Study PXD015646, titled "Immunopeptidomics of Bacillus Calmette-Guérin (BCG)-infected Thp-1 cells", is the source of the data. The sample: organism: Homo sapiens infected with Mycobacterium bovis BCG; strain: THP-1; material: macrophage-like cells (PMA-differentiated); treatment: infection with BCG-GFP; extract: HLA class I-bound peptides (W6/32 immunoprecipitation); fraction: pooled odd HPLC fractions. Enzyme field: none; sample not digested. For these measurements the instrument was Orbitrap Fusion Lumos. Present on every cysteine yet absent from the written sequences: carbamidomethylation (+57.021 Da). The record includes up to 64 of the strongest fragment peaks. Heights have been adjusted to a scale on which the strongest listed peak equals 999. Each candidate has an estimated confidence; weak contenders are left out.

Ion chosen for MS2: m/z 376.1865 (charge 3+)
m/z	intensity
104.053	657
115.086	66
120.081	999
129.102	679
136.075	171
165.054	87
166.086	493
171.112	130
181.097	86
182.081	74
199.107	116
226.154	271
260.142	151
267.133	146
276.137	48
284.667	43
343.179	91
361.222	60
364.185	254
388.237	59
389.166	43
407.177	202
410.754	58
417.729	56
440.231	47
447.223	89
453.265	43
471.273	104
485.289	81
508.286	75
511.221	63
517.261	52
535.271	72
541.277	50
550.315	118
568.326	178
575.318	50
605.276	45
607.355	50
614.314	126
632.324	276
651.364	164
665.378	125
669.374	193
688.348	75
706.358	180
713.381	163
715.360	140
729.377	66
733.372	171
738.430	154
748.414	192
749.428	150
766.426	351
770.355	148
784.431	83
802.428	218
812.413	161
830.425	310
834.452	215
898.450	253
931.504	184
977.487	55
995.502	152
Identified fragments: 104.05: M immonium, 120.08: F immonium, 166.09: y1, 267.13: y2, 364.19: y3, 388.24: internal-KMK, 407.18: internal-MKM(ox), 447.22: y4-CH4SO, 485.29: internal-PKMK, 511.22: y4, 535.27: internal-KMKM(ox), 575.32: y5-CH4SO, 632.32: internal-PKMKM(ox), 706.36: y6-CH4SO, 729.38: internal-PKMKM(ox)P, 770.36: y6, 834.45: y7-CH4SO, 898.45: y7, 931.50: y8-CH4SO, 977.49: y8-H2O, 995.50: y8
Possible sequences:
1. MPKMKM(ox)PTF - 60%
2. MPKM(ox)KMPTF - 40%
The site of the modification is ambiguous.
From protein: Neuroblast differentiation-associated protein AHNAK (AHNAK, Q09666) | Position in protein: 628-636 | Neutral mass: 1125.538 Da